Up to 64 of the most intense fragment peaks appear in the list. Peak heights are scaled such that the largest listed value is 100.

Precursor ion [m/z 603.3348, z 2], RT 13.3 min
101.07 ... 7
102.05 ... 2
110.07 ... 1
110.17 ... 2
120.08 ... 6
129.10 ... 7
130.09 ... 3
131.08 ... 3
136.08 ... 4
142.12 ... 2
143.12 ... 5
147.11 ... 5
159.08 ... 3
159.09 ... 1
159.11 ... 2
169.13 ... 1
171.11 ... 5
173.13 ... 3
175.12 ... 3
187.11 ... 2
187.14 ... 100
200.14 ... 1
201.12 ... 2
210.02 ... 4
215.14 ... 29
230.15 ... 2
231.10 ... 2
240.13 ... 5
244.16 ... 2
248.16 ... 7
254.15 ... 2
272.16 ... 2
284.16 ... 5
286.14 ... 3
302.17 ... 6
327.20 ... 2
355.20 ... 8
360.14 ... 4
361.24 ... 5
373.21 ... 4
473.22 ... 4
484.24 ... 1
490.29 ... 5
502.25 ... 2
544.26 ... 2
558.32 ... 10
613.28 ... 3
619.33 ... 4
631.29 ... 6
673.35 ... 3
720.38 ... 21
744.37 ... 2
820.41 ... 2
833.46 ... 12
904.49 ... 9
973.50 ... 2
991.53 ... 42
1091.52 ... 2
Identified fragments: y1+ +K at 147.11; y2+ +T at 248.16; y3+ +I at 361.24; y4+ +Q(+0.98) at 490.29; y5+ +E at 619.33; y6+ +T at 720.38; y7+ +I at 833.46; y8+ +A at 904.49; y9+ +S at 991.53; b2+ +TL at 215.14; b3+ +S at 302.17; b4+ +A at 373.21; y1-H2O+ at 129.10; y1-NH3+ at 130.09; y2-H2O+ at 230.15; b3-H2O+ at 284.16; b4-H2O+ at 355.20; a2+ at 187.14; internal SA-CO at 131.08; internal SA at 159.08; internal LS-CO at 173.13; internal LS at 201.12; internal TE at 231.10; internal LSA-H2O at 254.15; internal LSA at 272.16; internal TEQ(+0.98) at 360.14; internal ITEQ(+0.98) at 473.22; Imm-E at 102.05
Top candidate: TLSAITEQ(+0.98)ITK
Match probability: 99%
Chemical formula: C52H92N12O20; Theoretical neutral mass: 1204.6551 Da; Mass error: -0.0 ppm; Share of listed intensity explained: 77%; Cleavages seen: 9 of 10; Source protein: Conditioned medium factor receptor 1 (cmfB, Q9U641); Protein positions: 9-19; Order taken from the database: T1-L2

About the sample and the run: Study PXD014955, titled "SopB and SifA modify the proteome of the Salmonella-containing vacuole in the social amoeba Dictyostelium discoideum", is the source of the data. Organisms in this study: Dictyostelium discoideum and Salmonella enterica subsp. enterica serovar Typhimurium str. 14028S. The sample: fraction: gel slice 5. Enzymatic digestion was performed using trypsin. Precursors were fragmented using HCD; instrument: Q Exactive.